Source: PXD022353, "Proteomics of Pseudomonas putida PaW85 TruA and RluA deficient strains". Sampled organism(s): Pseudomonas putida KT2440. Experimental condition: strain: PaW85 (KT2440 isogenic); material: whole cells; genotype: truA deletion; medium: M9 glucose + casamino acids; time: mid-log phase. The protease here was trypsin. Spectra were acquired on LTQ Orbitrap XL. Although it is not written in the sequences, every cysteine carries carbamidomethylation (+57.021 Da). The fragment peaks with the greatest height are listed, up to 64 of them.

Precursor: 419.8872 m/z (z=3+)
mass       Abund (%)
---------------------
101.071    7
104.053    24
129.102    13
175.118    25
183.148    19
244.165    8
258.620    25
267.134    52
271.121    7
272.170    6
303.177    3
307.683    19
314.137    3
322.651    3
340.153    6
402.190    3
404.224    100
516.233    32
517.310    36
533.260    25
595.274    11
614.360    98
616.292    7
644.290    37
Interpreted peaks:
175.118: y1+
303.177: y2+
404.224: y3+
517.310: y4+
614.360: y5+
307.683: y5++
402.190: b3+
516.233: b4+
258.620: b4++
644.290: b5+
322.651: b5++
271.121: b2-NH3+
314.137: b5-NH3++
533.260: b9-H2O++
616.292: a5+
101.071: immonium Q
104.053: immonium M
Candidate: MRNNQPITQR
Confidence: 0.99
Modified residues: none
Formula: C50H88N20O16S
Calculated monoisotopic mass: 1256.6408 Da
Backbone bonds with an ion: 7 of 9
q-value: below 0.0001
Protein match: Aerotaxis receptor (PP_2111, Q88L25)
Order not fixed by the main ion series: M1-N3